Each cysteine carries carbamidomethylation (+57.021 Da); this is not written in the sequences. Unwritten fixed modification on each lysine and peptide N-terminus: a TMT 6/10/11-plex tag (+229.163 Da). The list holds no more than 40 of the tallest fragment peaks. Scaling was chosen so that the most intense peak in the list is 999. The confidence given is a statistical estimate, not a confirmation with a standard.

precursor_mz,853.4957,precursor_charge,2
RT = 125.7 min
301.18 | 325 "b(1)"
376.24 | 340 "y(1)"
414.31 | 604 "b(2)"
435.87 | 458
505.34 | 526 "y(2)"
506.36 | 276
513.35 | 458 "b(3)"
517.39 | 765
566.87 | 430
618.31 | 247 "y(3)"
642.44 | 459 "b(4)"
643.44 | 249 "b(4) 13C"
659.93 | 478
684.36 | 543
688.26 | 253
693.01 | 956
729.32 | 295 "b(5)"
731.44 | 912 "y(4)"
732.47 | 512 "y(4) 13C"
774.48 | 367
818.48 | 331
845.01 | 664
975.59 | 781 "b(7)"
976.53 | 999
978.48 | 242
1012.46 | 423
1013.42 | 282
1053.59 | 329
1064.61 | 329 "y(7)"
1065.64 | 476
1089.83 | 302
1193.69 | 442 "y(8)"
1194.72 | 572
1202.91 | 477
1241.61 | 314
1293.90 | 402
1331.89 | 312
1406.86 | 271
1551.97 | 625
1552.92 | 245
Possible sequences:
* ALVESMDLIEK [99%]
Formula: C70[13C]8H134N14[15N]2O23S
Calculated mass: 1704.9738 Da
Protein match: Ankyrin repeat protein (PAPYR_10338, A0ABQ8U654)
Location: 1417-1427
Species: Paratrimastix pyriformis
Specificity: one end was not made by the enzyme
Order not fixed by the main ion series: M6-D7

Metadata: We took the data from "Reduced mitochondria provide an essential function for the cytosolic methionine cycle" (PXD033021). organism=Paratrimastix pyriformis. Conditions of this sample: material: cells; tmt channels: differential centrifugation subcellular fractions (LOPIT). Digestion: trypsin. Mass spectrometer: Orbitrap Fusion. Fragmentation method: CID. Expect fragment mass errors of up to 0.5 m/z.